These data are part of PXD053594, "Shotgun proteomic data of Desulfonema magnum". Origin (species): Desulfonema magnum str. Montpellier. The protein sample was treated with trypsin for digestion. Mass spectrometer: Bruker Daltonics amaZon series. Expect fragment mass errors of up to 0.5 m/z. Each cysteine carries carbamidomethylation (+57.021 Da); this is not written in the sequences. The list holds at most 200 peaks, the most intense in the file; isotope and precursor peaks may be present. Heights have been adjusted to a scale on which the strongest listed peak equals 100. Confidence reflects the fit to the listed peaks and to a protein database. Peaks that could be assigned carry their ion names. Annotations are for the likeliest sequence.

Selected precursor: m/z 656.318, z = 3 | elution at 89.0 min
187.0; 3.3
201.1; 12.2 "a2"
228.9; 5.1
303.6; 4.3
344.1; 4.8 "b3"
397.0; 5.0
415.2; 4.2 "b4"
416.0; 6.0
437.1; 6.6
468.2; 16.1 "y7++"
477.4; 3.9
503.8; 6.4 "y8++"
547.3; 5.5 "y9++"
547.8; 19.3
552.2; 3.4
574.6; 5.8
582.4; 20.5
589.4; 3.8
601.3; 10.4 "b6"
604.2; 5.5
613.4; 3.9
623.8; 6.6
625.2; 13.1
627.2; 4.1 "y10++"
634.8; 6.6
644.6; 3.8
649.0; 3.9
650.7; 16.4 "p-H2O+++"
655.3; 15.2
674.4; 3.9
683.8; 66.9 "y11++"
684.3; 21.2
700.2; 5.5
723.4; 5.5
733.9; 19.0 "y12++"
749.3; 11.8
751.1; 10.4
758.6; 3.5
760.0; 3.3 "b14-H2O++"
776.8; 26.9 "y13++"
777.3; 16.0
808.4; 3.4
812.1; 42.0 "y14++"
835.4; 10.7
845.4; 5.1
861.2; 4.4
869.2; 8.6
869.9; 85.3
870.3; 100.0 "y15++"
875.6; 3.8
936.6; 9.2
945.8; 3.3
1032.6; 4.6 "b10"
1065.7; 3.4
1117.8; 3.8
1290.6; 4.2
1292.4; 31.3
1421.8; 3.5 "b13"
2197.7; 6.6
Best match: DIDASVICSAPEYDKQR
Chance of being right: 0.99
Chemical formula: C82H131N23O31S
Calculated monoisotopic mass: 1965.9102 Da
Bonds covered: 10 of 16
From protein: propanoyl-CoA C-acyltransferase (dnm_055560, A0A975BR19)
Species: Desulfonema magnum
Observed mass: 1965.932 Da
Order not fixed by the main ion series: D1-I2, P11-Y13, D14-R17